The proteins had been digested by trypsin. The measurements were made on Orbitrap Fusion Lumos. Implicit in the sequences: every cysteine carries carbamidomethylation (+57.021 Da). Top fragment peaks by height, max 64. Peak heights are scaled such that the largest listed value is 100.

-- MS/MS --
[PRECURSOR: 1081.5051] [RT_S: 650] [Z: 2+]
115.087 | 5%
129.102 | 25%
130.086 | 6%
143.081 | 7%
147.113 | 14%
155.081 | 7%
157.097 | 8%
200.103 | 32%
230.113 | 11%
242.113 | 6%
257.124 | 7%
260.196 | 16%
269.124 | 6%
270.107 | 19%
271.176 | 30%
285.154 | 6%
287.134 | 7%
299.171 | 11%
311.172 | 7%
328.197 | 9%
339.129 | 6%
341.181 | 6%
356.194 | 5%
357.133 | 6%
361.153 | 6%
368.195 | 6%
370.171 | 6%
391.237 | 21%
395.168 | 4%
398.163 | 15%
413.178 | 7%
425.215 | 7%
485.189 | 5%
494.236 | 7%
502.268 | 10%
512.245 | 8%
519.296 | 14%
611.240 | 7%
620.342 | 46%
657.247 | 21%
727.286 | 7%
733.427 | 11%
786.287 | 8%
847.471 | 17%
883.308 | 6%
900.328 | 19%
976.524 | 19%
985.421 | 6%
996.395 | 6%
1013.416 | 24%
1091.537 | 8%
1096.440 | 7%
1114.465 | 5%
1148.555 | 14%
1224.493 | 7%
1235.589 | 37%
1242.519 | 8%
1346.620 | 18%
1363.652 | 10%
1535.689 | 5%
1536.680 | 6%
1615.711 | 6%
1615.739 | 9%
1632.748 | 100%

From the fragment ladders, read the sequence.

The precursor's neutral mass is 2160.996 Da, given m/z 1081.5051 and charge 2+.

y ladder, starting at 19.018 for water plus a proton, read from the C-terminus:
y1 147.113: +128.095 = K
y2 260.196: +113.083 = L/I
y3 391.237: +131.041 = M
y4 519.296: +128.059 = Q
y5 620.342: +101.046 = T
y6 733.427: +113.085 = L/I
y7 847.471: +114.044 = N
y9 1091.537: +244.066 = a mass that would fit D + E
y10 1148.555: +57.018 = G
y11 1235.589: +87.034 = S
y12 1363.652: +128.063 = Q
y14 1535.689: +172.037 = a mass that would fit D + G
y15 1632.748: +97.059 = P
The last y ion falls 529.25 short of MH+, which corresponds to an open gap

b series, read from the N-terminus, beginning at a proton (1.007):
b2 143.081: +142.074 = possibly A + A
b3 200.103: +57.022 = G
b4 299.171: +99.068 = V
b5 356.194: +57.023 = G

The complement of y 1632.748 lies 174.07 from b 356.194: possibly S + S

These steps get as far as [gap 142.074]GVG[gap 174.07]P[gap 172.037]QSG[gap 244.066]NLTQMLK, leaving the gaps open. L is written for L/I.

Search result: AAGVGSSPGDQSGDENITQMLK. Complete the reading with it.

142.074: AA, 142.074 by calculation
174.07: SS, 174.064 by calculation
172.037: GD, 172.048 by calculation
244.066: DE, 244.070 by calculation
Total: 2160.996 Da calculated, 2160.996 Da from the precursor.

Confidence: 0.99
Interpreted peaks: [(1632.748, "y15"), (620.342, "y5"), (1235.589, "y11"), (200.103, "b3"), (271.176, "a4"), (129.102, "y1-H2O"), (391.237, "y3"), (270.107, "int(PGD)"), (1346.620, "y12-NH3"), (847.471, "y7"), (260.196, "y2"), (398.163, "int(PGDQ)"), (1148.555, "y10"), (519.296, "y4"), (147.113, "y1"), (230.113, "int(TQ)"), (299.171, "b4"), (733.427, "y6"), (502.268, "y4-NH3"), (1363.652, "y12"), (328.197, "a5"), (1091.537, "y9"), (157.097, "int(GV)"), (512.245, "b7-H2O"), (425.215, "b6-H2O"), (143.081, "b2"), (155.081, "int(PG)"), (361.153, "int(TQM)"), (242.113, "int(SPG)"), (130.086, "y1-NH3"), (1536.680, "y14+i"), (285.154, "int(AGVG)"), (1535.689, "y14"), (115.087, "a2"), (356.194, "b5")]